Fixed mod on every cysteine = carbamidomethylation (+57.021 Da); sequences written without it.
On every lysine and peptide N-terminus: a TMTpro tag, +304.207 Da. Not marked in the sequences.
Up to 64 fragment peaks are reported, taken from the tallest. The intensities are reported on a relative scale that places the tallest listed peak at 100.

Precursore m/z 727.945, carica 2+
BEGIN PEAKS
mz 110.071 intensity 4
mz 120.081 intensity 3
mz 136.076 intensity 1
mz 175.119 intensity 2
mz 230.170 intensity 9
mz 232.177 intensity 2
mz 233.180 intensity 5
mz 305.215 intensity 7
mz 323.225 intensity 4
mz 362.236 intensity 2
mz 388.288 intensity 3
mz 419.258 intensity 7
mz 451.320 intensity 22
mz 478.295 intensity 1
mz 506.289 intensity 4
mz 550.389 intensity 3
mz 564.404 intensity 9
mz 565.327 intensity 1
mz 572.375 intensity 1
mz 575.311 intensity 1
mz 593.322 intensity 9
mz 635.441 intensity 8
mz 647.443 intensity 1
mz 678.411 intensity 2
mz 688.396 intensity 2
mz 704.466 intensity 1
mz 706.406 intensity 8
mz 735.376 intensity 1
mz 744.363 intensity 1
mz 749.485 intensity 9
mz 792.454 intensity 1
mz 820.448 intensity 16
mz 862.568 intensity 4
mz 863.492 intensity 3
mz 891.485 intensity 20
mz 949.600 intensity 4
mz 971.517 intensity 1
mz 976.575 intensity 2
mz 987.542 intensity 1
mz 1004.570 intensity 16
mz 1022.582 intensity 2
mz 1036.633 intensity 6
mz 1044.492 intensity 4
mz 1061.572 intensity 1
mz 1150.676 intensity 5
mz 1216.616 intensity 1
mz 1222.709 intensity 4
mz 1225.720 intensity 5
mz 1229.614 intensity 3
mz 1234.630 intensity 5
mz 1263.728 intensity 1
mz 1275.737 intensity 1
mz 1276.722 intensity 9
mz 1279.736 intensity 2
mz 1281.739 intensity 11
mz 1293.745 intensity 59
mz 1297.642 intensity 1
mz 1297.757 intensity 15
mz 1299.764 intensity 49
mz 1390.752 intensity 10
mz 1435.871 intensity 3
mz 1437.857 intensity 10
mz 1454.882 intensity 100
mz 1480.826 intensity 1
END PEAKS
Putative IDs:
#1 NSSLNALK, 0.99
PTMs: only the fixed ones
Molecular formula: C51[13C]14H113N13[15N]4O19
Calculated monoisotopic mass: 1453.8750 Da
Explained intensity: 51%
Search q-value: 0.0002
Taxon: Rattus norvegicus
Measured neutral mass: 1453.875 Da
Order not fixed by the main ion series: none
Marked peaks:
BEGIN PEAKS
mz 110.071 intensity 4 "?"
mz 120.081 intensity 3 "?"
mz 136.076 intensity 1 "?"
mz 175.119 intensity 2 "?"
mz 230.170 intensity 9 "?"
mz 232.177 intensity 2 "?"
mz 233.180 intensity 5 "?"
mz 305.215 intensity 7 "cleaved tag"
mz 323.225 intensity 4 "?"
mz 362.236 intensity 2 "?"
mz 388.288 intensity 3 "?"
mz 419.258 intensity 7 "b1"
mz 451.320 intensity 22 "y1"
mz 478.295 intensity 1 "a2"
mz 506.289 intensity 4 "b2"
mz 550.389 intensity 3 "?"
mz 564.404 intensity 9 "y2"
mz 565.327 intensity 1 "a3"
mz 572.375 intensity 1 "?"
mz 575.311 intensity 1 "b3-H2O"
mz 593.322 intensity 9 "b3"
mz 635.441 intensity 8 "y3"
mz 647.443 intensity 1 "?"
mz 678.411 intensity 2 "a4"
mz 688.396 intensity 2 "b4-H2O"
mz 704.466 intensity 1 "?"
mz 706.406 intensity 8 "b4"
mz 735.376 intensity 1 "?"
mz 744.363 intensity 1 "?"
mz 749.485 intensity 9 "y4"
mz 792.454 intensity 1 "a5"
mz 820.448 intensity 16 "b5"
mz 862.568 intensity 4 "y5"
mz 863.492 intensity 3 "a6"
mz 891.485 intensity 20 "b6"
mz 949.600 intensity 4 "y6"
mz 971.517 intensity 1 "?"
mz 976.575 intensity 2 "a7"
mz 987.542 intensity 1 "b7-NH3"
mz 1004.570 intensity 16 "b7"
mz 1022.582 intensity 2 "?"
mz 1036.633 intensity 6 "y7"
mz 1044.492 intensity 4 "?"
mz 1061.572 intensity 1 "?"
mz 1150.676 intensity 5 "?"
mz 1216.616 intensity 1 "?"
mz 1222.709 intensity 4 "?"
mz 1225.720 intensity 5 "?"
mz 1229.614 intensity 3 "?"
mz 1234.630 intensity 5 "?"
mz 1263.728 intensity 1 "?"
mz 1275.737 intensity 1 "?"
mz 1276.722 intensity 9 "?"
mz 1279.736 intensity 2 "?"
mz 1281.739 intensity 11 "?"
mz 1293.745 intensity 59 "?"
mz 1297.642 intensity 1 "?"
mz 1297.757 intensity 15 "?"
mz 1299.764 intensity 49 "?"
mz 1390.752 intensity 10 "?"
mz 1435.871 intensity 3 "?"
mz 1437.857 intensity 10 "?"
mz 1454.882 intensity 100 "prec"
mz 1480.826 intensity 1 "?"
END PEAKS

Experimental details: The material is from Rattus norvegicus. Sample details: material: hippocampus; time: young adult (8 weeks old at start); tmt mix: ethanol gavage and water gavage rats; fraction: 10. Proteins were proteolysed with trypsin. Acquisition was done on Q Exactive HF.